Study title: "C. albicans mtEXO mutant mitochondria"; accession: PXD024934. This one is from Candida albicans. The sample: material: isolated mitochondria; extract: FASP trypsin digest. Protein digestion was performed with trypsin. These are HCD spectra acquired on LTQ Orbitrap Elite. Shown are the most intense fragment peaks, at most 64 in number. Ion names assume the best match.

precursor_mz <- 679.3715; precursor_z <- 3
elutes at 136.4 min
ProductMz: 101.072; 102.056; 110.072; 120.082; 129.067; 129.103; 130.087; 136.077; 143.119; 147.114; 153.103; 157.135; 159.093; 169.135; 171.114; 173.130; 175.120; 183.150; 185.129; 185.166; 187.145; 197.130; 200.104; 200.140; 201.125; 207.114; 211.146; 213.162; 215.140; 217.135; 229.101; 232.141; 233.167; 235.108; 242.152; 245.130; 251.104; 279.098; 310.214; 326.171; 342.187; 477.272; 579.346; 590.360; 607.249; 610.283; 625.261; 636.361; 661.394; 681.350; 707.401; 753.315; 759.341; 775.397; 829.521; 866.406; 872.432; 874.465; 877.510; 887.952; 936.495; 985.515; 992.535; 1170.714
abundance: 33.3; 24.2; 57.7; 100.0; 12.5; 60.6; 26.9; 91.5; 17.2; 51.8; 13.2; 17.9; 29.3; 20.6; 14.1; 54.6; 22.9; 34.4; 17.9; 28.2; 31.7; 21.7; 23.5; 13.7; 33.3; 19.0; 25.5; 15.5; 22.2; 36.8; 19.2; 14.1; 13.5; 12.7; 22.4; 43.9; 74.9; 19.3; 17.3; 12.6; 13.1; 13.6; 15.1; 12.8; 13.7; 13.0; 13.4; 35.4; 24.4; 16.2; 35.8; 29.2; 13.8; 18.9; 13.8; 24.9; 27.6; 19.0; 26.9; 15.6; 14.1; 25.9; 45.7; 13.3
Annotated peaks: [(101.072, "immonium Q"), (102.056, "a1"), (110.072, "immonium H"), (129.103, "y1-H2O"), (130.087, "y1-NH3"), (147.114, "y1"), (607.249, "b6-H2O"), (625.261, "b6"), (753.315, "b7"), (829.521, "y7"), (866.406, "b8"), (936.495, "b17-H2O²⁺")]
Candidate: EGHDSVQIPMILQITNIK (confidence 90%)
Calculated mass: 2035.0772 Da
Error: +7.6 ppm
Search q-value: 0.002
Neutral mass: 2035.093 Da
Residues the ladder does not order: E1-V6, P9-I11, L12-I17